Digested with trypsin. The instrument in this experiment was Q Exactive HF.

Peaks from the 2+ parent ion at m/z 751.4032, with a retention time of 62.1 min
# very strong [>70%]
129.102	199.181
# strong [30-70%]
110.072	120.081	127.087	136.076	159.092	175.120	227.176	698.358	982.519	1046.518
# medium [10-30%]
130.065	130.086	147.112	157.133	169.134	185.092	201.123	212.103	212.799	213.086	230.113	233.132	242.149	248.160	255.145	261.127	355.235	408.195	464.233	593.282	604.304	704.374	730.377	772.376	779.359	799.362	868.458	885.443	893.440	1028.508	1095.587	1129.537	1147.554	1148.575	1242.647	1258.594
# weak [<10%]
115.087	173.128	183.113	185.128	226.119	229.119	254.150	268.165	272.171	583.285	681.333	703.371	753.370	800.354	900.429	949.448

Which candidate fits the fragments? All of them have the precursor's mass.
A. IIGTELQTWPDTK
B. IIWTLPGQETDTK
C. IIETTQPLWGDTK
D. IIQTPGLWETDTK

D: IIQTPGLWETDTK. Matches (b and y ions) = 3 for A, 5 for B, 3 for C and 10 for D.

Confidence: 90%
Labelled peaks: 147.112: y1, 248.160: y2, 464.233: y4, 593.282: y5, 779.359: y6, 949.448: y8, 1046.518: y9, 1147.554: y10, 227.176: b2, 355.235: b3, 129.102: y1-H2O, 130.086: y1-NH3, 1028.508: y9-H2O, 1129.537: y10-H2O, 1258.594: y11-NH3, 199.181: a2, 268.165: PGL internal, 583.285: PGLWE internal, 159.092: immonium W